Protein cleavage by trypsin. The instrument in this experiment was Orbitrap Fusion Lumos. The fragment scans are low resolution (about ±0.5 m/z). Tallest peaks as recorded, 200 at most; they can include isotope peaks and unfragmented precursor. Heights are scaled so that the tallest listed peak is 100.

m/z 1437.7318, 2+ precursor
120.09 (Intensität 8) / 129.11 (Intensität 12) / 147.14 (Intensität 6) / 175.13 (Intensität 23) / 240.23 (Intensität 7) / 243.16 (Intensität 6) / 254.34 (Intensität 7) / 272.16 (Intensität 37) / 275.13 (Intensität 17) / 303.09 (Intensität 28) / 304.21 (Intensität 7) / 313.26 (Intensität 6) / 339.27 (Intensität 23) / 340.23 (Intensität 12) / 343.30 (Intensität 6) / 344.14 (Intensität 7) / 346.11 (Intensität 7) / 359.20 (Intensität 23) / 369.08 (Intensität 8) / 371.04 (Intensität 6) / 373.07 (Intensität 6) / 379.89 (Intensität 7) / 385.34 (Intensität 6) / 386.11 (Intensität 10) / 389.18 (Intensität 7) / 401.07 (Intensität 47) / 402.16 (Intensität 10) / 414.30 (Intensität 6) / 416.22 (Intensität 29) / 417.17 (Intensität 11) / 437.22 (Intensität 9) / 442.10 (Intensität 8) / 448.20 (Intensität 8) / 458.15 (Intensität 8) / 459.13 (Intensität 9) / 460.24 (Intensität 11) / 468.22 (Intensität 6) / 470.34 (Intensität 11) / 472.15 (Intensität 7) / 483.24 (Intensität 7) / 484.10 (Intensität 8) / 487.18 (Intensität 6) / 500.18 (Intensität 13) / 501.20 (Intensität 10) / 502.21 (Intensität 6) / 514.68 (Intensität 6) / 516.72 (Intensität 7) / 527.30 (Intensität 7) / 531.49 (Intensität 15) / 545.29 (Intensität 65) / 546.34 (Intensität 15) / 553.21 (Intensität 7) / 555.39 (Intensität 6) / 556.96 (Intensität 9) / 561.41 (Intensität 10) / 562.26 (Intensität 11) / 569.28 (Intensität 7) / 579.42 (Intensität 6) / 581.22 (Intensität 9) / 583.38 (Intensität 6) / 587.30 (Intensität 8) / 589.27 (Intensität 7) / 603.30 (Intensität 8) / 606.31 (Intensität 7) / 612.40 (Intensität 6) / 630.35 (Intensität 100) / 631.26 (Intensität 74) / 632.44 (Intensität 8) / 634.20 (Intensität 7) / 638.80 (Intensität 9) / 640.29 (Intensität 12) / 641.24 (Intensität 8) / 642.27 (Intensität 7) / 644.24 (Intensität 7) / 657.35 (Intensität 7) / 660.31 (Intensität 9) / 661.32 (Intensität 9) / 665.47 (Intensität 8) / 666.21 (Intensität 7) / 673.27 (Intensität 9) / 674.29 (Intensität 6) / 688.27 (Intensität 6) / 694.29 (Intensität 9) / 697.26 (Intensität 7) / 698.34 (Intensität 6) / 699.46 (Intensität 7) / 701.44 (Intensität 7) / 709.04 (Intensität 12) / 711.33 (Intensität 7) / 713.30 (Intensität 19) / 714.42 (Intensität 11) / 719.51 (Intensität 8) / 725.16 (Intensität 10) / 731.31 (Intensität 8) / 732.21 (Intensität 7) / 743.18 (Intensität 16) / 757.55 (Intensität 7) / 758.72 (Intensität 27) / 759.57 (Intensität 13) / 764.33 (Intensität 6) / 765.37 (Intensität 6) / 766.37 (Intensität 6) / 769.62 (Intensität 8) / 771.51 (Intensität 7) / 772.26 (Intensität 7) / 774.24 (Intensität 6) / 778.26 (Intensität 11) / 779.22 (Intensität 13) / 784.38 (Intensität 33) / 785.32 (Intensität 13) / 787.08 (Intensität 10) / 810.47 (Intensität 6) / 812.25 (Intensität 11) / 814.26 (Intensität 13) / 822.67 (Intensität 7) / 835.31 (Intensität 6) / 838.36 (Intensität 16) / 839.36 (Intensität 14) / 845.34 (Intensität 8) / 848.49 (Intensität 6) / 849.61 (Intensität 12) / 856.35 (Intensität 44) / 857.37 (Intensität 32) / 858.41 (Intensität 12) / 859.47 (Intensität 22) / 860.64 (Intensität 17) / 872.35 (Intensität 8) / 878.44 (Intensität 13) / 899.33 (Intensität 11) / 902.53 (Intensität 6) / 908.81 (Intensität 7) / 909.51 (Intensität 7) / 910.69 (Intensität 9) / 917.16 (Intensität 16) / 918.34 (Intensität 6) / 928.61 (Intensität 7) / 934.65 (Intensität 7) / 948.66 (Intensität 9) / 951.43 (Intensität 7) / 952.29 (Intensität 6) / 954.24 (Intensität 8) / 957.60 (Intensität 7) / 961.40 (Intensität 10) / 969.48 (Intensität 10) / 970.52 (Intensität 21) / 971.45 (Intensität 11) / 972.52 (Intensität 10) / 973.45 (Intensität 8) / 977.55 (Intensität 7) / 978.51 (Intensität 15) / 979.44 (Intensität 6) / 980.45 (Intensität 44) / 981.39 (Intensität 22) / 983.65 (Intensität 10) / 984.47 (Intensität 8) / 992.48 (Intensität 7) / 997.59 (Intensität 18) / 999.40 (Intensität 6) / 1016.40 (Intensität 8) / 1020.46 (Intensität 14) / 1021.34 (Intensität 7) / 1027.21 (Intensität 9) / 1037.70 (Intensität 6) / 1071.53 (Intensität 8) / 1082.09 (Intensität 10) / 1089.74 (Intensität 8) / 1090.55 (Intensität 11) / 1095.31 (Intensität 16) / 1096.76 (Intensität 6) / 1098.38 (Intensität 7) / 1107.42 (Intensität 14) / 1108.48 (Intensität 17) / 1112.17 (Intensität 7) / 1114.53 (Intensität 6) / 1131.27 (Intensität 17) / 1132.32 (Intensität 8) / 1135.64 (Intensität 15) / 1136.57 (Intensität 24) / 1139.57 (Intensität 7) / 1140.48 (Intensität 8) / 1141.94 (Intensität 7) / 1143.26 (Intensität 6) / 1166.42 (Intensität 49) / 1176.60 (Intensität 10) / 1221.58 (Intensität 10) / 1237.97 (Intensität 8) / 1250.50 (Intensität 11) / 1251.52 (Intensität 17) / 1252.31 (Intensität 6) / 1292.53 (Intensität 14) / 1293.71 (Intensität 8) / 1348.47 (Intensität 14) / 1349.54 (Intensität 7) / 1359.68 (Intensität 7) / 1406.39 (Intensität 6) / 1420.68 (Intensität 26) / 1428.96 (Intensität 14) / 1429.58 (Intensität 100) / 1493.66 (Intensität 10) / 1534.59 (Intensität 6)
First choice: (ac)-DNEVDKILGLEIGADDYITKPFNPR (likely, 80%); else other (long shot, 20%)
Measured neutral mass: 2873.449 Da
Peak assignments: 175.13: y1+, 272.16: y2+, 386.11: y3+, 630.35: y5+, 859.47: y7+, 972.52: y8+, 1135.64: y9+, 1493.66: y13+, 401.07: b3+, 500.18: b4+, 743.18: b6+, 856.35: b7+, 969.48: b8+, 1139.57: b10+, 612.40: y5-H2O+, 483.24: b4-NH3+, 838.36: b7-H2O+, 951.43: b8-H2O+, 1251.52: b11-NH3+, 1420.68: b13-H2O+, 373.07: a3+, 472.15: a4+, 587.30: a5+, 1428.96: parent-H2O++, 1429.58: parent-NH3++, 120.09: imm. F, 402.16: b3+ 13C